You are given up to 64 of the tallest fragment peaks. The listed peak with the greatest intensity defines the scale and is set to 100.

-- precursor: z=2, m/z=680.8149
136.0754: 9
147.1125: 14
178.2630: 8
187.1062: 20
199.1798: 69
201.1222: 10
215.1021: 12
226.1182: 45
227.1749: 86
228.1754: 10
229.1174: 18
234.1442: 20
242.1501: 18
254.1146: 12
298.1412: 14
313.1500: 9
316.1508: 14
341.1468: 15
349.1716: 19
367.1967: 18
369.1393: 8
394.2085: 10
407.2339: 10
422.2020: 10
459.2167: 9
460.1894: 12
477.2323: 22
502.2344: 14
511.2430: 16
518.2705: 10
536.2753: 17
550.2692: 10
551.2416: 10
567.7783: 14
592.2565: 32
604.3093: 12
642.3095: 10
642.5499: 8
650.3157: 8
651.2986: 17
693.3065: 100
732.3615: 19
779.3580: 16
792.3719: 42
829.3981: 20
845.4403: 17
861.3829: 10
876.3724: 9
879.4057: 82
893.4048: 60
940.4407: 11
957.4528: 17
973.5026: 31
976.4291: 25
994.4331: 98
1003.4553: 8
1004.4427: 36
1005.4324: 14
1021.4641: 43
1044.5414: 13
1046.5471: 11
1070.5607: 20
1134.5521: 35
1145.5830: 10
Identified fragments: 147.1125 [y1 +K], 234.1442 [y2 +S], 349.1716 [y3 +D], 477.2323 [y4 +Q], 592.2565 [y5 +D], 693.3065 [y6 +T], 792.3719 [y7 +V], 879.4057 [y8 +S], 994.4331 [y9 +D], 254.1146 [b3 +D(-h2o)GV], 367.1967 [b4 +L], 459.2167 [y4-H2O], 976.4291 [y9-H2O], 551.2416 [b6-H2O], 650.3157 [b7-H2O], 226.1182 [a3], 298.1412 [int(LDS-H2O)], 316.1508 [int(LDS)]
Possible identities:
  D(-h2o)GVLDSVTDQDSK 0.85
  anything else 0.15
Theoretical neutral mass: 1359.6154 Da; Precursor mass error: -0.1 ppm; Share of listed intensity explained: 40%; Bond coverage: 10 of 12; Precursor neutral mass: 1359.615 Da; Order taken from the database: D1-V3

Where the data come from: Sample conditions: organism: Saccharomyces cerevisiae. Digestion was done with trypsin. For these spectra the fragmentation method was HCD.